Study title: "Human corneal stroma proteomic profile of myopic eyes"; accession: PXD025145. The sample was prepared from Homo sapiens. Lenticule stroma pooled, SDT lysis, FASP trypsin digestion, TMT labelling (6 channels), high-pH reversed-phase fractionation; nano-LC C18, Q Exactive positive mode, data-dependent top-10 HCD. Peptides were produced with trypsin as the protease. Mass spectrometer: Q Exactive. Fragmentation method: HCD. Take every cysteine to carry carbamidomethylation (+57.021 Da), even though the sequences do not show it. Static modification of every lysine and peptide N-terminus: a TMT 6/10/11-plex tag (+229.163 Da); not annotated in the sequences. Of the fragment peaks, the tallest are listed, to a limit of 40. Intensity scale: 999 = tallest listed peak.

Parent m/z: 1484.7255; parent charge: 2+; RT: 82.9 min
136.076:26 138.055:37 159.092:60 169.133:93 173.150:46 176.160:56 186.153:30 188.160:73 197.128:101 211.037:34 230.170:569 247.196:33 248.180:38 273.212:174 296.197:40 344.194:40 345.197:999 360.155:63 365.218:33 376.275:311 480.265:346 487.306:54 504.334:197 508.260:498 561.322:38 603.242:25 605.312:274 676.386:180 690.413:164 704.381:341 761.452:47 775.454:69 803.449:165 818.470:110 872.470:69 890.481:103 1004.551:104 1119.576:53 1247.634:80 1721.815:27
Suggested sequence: DYPVVSIEDPFDQDDWGAWQK
Match confidence: 0.99
Modified residues: only the fixed ones
Error: +1.1 ppm
Backbone bonds with an ion: 14 of 20
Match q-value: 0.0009
Protein: Alpha-enolase (ENO1, P06733)
Protein positions: 286-306
Order not shown by the fragments: I7-D9, P10-D14
Peak assignments:
136.076 immonium Y
159.092 immonium W
169.133 internal-PV-CO
197.128 internal-PV
230.170 intact tag
296.197 internal-PVV
345.197 b1
360.155 internal-DPF
376.275 y1
480.265 a2
487.306 y2-NH3
504.334 y2
508.260 b2
603.242 internal-PFDQD
605.312 b3
676.386 a4
690.413 y3
704.381 b4
761.452 y4
775.454 a5
803.449 b5
818.470 y5
872.470 b6-H2O
890.481 b6
1004.551 y6
1119.576 y7
1247.634 b9
1721.815 y12